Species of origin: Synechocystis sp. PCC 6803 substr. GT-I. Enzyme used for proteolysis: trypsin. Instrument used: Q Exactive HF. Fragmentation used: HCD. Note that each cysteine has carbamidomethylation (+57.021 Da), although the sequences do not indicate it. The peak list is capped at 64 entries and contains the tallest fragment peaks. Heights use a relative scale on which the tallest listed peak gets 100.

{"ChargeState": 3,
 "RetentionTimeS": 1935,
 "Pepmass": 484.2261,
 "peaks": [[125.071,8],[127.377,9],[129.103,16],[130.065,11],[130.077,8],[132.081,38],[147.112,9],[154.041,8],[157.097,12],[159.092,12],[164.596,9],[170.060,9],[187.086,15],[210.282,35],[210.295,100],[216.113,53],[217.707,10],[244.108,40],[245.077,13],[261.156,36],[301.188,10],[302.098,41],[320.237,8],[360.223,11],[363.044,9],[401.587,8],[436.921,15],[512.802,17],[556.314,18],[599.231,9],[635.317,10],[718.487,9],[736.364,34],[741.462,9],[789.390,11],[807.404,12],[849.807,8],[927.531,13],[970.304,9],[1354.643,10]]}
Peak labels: 147.112: y1 +K, 261.156: y3 +GG, 360.223: y4 +V, 635.317: y6 +M[+15.9949]Q, 736.364: y7 +T, 807.404: y8 +A, 244.108: b2 +GW, 129.103: y1-H2O, 789.390: y8-H2O, 216.113: a2, 302.098: internal DEG, 159.092: imm W
Top candidate: GWDEGVATM[+15.9949]QVGGK
Estimated confidence: confident, 98%
Competing matches: none
PTMs: oxidation on M9 | Molecular formula: C61H95N17O22S | Theoretical neutral mass: 1449.6558 Da | Mass error: +0.4 ppm | Intensity explained: 40% | Backbone bonds with an ion: 7 of 13 | Protein match: Peptidyl-prolyl cis-trans isomerase (ytfC, P73037) | Precursor neutral mass: 1449.656 Da